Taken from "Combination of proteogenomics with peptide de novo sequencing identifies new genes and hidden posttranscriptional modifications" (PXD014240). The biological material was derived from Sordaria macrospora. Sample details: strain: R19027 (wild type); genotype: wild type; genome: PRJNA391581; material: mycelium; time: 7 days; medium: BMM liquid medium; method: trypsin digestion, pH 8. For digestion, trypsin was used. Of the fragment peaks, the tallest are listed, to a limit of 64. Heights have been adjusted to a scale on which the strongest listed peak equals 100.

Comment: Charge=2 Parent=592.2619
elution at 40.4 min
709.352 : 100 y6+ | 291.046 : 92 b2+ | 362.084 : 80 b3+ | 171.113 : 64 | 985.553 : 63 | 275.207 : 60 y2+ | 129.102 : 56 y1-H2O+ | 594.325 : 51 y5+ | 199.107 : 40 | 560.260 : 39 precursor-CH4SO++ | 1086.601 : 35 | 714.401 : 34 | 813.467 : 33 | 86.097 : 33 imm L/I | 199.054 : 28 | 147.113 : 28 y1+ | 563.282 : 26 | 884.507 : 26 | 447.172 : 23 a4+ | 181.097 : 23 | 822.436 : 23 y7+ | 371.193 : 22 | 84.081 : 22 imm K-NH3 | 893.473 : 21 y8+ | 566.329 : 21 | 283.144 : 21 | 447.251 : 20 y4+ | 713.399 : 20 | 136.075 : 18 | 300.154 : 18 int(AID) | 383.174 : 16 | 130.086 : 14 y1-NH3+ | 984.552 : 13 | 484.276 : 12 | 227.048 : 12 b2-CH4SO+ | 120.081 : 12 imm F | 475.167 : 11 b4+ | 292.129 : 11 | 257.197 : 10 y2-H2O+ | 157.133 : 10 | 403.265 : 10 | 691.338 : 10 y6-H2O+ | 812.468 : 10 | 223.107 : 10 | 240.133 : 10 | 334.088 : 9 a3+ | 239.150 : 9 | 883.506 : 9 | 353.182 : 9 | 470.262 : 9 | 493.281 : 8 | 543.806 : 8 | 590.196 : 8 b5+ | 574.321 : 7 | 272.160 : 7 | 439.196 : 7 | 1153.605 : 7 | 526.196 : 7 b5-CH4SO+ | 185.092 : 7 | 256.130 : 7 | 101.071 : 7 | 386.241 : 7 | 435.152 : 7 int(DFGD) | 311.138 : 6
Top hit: C(pyrocam)M(ox)AIDFGDKK
Chance of being right: 90%
Calculated monoisotopic mass: 1182.5049 Da
Precursor mass error: +3.6 ppm
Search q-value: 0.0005
Measured neutral mass: 1182.509 Da
Residues the ladder does not order: C1-M2, G7-D8